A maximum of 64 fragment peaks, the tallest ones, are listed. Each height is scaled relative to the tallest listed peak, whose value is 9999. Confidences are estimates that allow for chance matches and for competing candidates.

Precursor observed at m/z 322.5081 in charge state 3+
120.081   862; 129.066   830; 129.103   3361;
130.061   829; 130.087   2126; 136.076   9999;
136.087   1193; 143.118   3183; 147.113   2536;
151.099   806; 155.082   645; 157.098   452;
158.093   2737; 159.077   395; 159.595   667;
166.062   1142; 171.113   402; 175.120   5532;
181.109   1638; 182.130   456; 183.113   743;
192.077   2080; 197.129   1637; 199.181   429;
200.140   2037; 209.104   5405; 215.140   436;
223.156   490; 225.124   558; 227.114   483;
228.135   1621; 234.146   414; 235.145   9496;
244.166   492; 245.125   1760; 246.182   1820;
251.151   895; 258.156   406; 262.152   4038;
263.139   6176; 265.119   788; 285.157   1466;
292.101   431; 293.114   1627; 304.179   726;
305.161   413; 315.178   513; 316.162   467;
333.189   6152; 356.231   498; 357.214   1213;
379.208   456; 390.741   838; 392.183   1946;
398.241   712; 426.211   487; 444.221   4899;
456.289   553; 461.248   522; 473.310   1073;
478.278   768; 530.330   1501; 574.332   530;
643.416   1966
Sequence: VYELQASR
Conf.: 0.99
Close rivals: nothing close
Theoretical neutral mass: 964.4978 Da | Precursor mass error: +4.8 ppm | Explained intensity: 50% | From protein: Eukaryotic translation initiation factor 3 subunit L (EIF3L, Q9Y262) | Protein positions: 71-78 | Order taken from the database: V1-Y2
Peak labels: Y immonium 136.076, y1-NH3 158.093, internal AS 159.077, y1 175.120, a2 235.145, y2 262.152, b2 263.139, internal YE-CO 265.119, internal YE 293.114, y3-H2O 315.178, y3-NH3 316.162, y3 333.189, b3 392.183, y4-NH3 444.221, y4 461.248, y5 574.332

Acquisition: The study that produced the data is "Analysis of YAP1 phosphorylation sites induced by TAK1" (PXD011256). The sample under study is from Homo sapiens. The sample: strain: HEK293T; material: cells; genotype: Flag-YAP with HA-TAK1 overexpression; extract: anti-Flag immunoprecipitate (YAP). Digestion enzyme: trypsin. Recorded with HCD fragmentation (instrument: LTQ Orbitrap Elite).